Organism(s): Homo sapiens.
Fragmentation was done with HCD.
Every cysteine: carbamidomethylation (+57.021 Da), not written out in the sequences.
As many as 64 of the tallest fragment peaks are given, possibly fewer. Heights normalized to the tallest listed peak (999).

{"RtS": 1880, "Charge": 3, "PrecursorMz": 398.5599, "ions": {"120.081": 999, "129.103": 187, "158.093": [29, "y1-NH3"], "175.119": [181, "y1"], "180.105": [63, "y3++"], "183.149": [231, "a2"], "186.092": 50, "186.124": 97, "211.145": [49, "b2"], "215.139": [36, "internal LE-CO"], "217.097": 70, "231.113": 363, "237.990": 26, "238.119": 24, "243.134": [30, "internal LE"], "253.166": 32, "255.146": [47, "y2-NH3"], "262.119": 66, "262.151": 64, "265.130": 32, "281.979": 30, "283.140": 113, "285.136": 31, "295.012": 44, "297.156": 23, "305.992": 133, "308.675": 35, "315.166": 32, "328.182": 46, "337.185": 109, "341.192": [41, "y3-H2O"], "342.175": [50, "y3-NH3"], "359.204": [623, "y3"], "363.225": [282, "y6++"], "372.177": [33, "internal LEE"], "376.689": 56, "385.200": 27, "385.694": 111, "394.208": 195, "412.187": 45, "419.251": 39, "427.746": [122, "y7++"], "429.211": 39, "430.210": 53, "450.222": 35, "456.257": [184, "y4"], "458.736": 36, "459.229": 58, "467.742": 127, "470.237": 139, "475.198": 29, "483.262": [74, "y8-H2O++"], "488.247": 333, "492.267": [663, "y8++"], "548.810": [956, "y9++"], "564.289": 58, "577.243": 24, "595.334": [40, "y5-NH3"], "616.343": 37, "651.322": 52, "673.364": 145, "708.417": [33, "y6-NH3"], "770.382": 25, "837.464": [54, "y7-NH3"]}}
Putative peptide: PLEELRPSPR - very strong, 98%
Molecular formula: C52H88N16O16; Calculated mass: 1192.6564 Da; Precursor error: +1.2 ppm; Share of listed intensity explained: 47%; Backbone bonds with an ion: 7 of 9; From protein: Tastin (TROAP, Q12815); Residues: 91-100; Neutral mass: 1192.658 Da